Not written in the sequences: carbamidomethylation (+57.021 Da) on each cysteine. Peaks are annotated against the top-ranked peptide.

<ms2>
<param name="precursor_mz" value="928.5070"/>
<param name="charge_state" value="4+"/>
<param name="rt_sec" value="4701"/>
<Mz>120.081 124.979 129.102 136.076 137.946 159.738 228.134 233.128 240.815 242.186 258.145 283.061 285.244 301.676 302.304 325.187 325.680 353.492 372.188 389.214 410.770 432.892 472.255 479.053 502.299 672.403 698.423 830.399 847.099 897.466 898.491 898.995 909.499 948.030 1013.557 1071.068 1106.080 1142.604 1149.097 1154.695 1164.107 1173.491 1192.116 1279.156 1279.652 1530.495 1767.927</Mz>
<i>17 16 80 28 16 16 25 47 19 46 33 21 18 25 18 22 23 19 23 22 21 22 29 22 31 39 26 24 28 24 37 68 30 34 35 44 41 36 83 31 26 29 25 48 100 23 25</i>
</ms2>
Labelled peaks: y3 +NQK at 389.214 | y4 +L at 502.299 | y6 +AV at 672.403 | y15(2+) at 898.491 | y16(2+) +V at 948.030 | y20(2+) at 1149.097 | y22(2+) +PY at 1279.156 | b2 +LK at 242.186 | b11 at 1154.695 | y1-18 at 129.102 | y2-17 at 258.145 | y3-17 at 372.188 | b21-18(2+) at 1164.107 | internal GGI at 228.134 | internal PGGI at 325.187 | internal PGGIF at 472.255 | immonium F at 120.081 | immonium Y at 136.076 | y15(2+)+i at 898.995 | y22(2+)+i at 1279.652
Peptide call: LKPGGIFLLNTPYSADEVWSRLPQEVQAVLNQK (90%)
Theoretical neutral mass: 3709.9832 Da
Error: +4.2 ppm
Cleavages seen: 8 of 32
From protein: Probable pyruvate-flavodoxin oxidoreductase (ydbK, P52647)
Neutral mass: 3709.999 Da

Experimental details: The sample material stems from Escherichia coli. Experimental condition: run type: fraction series; strain: K12; material: cells; treatment: photo-leucine labelling and in-cell UV crosslinking; dose: 0.75 mM photo-leucine; time: 22 h growth; medium: M9 minimal medium with 0.2% glucose; extract: membrane fraction, crosslinked peptides enriched by SCX and SEC; fraction: SCX18_SEC6. Peptides were produced with trypsin as the protease. MS/MS acquired on Orbitrap Fusion Lumos.